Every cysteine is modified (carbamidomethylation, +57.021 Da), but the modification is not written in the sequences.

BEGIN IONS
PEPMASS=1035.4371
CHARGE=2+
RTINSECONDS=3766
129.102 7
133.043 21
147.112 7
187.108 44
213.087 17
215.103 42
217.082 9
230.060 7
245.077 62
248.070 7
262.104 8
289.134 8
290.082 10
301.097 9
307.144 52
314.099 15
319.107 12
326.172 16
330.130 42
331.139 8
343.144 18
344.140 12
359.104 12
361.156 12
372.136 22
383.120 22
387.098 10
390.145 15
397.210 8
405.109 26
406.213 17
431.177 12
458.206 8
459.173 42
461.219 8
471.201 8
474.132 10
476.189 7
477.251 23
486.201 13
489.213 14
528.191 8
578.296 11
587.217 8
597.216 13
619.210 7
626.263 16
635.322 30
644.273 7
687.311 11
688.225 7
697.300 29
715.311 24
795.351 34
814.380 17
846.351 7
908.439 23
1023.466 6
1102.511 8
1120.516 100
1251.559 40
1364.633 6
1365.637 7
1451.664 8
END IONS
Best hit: DVDECSIMPDICGTAVCK
Posterior probability: 99%
PTMs: only the fixed ones | Molecular formula: C82H136N22O32S4 | Calculated monoisotopic mass: 2068.8574 Da | Precursor error: +1.1 ppm | Share of listed intensity explained: 75% | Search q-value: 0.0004 | Organism: Zalophus californianus | Observed mass: 2068.860 Da
Fragment assignments:
147.112,y1
307.144,y2
406.213,y3
477.251,y4
578.296,y5
635.322,y6
795.351,y7
908.439,y8
1023.466,y9
1120.516,y10
1251.559,y11
1364.633,y12
1451.664,y13
215.103,b2
330.130,b3
459.173,b4
619.210,b5
129.102,y1-18
289.134,y2-18
1102.511,y10-18
688.225,b6-18
187.108,a2
431.177,a4
213.087,internal-PD
217.082,internal-DE-28
230.060,internal-CS-18
245.077,internal-DE
248.070,internal-CS
290.082,internal-EC
301.097,internal-CGT-18
319.107,internal-CGT
326.172,internal-PDI
343.144,internal-CSI-18
361.156,internal-CSI
387.098,internal-DEC-18
390.145,internal-CGTA
405.109,internal-DEC
486.201,internal-PDIC
644.273,internal-PDICGT
133.043,imm. C(cam)
1365.637,y12+i

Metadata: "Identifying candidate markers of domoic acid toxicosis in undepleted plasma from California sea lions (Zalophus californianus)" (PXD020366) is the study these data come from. Species of origin: Zalophus californianus. Sample conditions: material: plasma, undepleted. The digest was prepared with trypsin. Spectra from Orbitrap Fusion Lumos.